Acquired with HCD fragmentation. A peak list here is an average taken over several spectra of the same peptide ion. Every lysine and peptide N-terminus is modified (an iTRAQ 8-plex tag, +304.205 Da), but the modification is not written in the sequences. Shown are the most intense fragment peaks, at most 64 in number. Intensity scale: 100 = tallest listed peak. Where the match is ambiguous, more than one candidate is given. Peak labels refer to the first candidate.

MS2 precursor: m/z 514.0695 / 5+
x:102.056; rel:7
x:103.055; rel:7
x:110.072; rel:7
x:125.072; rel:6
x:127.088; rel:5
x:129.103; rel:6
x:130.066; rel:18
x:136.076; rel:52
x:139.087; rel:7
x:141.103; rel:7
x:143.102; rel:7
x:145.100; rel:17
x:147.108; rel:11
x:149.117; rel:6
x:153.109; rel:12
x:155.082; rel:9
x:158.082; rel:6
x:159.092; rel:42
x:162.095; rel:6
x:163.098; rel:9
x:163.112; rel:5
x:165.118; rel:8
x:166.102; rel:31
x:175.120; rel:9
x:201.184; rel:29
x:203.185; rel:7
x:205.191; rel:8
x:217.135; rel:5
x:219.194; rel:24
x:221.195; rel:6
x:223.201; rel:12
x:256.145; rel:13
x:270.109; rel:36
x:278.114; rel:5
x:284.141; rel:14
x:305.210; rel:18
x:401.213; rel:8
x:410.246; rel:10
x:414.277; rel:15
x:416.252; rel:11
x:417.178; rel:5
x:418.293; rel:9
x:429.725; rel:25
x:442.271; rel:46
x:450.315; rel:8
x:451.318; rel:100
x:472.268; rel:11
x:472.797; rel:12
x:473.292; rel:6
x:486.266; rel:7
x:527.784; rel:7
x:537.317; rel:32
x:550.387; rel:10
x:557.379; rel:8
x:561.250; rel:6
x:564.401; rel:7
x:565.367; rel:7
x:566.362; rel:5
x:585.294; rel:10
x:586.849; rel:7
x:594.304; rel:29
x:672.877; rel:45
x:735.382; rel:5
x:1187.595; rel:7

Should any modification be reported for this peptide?
Nope.

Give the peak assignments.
{"451.318": "y(1) +K", "550.387": "y(2) +V", "410.246": "y(5)++ +PGD", "442.271": "b(1) +H", "401.213": "b(4)++ +PFD", "429.725": "b(5)++ +G", "486.266": "b(6)++ +I", "1187.595": "b(8) +TD", "594.304": "b(8)++", "527.784": "b(7)-H2O++", "585.294": "b(8)-H2O++", "414.277": "a(1)", "270.109": "PGD internal", "417.178": "PFDG internal", "561.250": "PWYN internal", "110.072": "H immonium", "136.076": "Y immonium", "159.092": "W immonium", "305.210": "tag ion"}

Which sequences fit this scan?
- HPFDGITDPWYNPGDVK [99%]